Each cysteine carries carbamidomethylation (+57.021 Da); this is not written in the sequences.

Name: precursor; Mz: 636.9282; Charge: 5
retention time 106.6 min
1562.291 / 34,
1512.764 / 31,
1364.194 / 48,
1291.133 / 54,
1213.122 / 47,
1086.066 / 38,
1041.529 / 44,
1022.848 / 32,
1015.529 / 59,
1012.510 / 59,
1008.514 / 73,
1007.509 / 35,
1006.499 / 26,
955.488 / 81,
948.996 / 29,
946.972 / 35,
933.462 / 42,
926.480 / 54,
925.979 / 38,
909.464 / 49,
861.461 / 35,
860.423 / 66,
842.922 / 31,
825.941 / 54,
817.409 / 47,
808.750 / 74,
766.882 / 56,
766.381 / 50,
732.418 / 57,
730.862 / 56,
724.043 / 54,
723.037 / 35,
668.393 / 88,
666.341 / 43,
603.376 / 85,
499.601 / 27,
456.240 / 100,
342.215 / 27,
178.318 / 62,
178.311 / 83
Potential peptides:
  VAMHLVCPSRYEAAVPDPREPGEFALLR	90%
Modified residues: only the fixed ones
Elemental formula: C141H222N40O40S2
Theoretical neutral mass: 3179.6008 Da
Share of listed intensity explained: 61%
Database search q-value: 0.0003
Neutral mass: 3179.605 Da
Stretches of unproven order: V1-H4, L5-V6, C7-S9, A14-V15, P16-R19, E20-G22, F24-L27
Annotation:
| m/z | ion |
|---|---|
| 499.60 | y13+++ |
| 603.38 | z5 |
| 732.42 | z6 |
| 1015.53 | z9 |
| 825.94 | z15++ |
| 861.46 | z16++ |
| 925.98 | z17++ |
| 1007.51 | z18++ |
| 724.04 | z19+++ |
| 909.46 | z24+++ |
| 842.92 | b15++ |
| 456.24 | c4 |
| 668.39 | c6 |
| 1012.51 | c9 |
| 666.34 | c11++ |
| 730.86 | c12++ |
| 766.38 | c13++ |
| 723.04 | c19+++ |
| 817.41 | c22+++ |
| 860.42 | c23+++ |
| 1008.51 | c27+++ |
| 766.88 | c13++ iso1 |
| 926.48 | z17++ iso1 |

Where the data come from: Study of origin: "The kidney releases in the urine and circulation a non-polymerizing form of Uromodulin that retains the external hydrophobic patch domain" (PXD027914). The biological source of the sample is Homo sapiens. The proteins underwent trypsin digestion. Acquired with EThcD fragmentation.